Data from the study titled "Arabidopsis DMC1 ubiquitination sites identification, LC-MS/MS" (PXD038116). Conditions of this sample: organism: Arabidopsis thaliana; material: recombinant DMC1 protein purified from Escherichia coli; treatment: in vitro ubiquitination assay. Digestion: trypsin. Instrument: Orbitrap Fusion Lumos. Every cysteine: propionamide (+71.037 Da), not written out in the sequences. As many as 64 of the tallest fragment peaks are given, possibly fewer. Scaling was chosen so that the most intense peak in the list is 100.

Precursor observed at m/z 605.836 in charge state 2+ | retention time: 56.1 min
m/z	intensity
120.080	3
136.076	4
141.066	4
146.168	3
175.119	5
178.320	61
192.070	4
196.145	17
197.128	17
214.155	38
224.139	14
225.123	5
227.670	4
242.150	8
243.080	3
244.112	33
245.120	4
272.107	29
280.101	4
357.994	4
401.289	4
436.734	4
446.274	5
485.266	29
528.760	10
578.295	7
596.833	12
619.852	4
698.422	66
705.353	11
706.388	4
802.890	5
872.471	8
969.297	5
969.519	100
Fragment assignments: 175.119: y1, 214.155: a2, 224.139: b2-H2O, 225.123: b2-NH3, 242.150: b2, 244.112: PC-CO internal, 272.107: PC internal, 401.289: y3, 436.734: y7^2, 485.266: y8^2, 596.833: parent-H2O^2, 698.422: y6, 872.471: y7, 969.519: y8
Proposed sequence: QLPCPAELLR (confident)
PTMs: only the fixed ones
Chemical formula: C53H91N15O15S
Intensity explained: 66%
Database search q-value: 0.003
Neutral mass: 1209.657 Da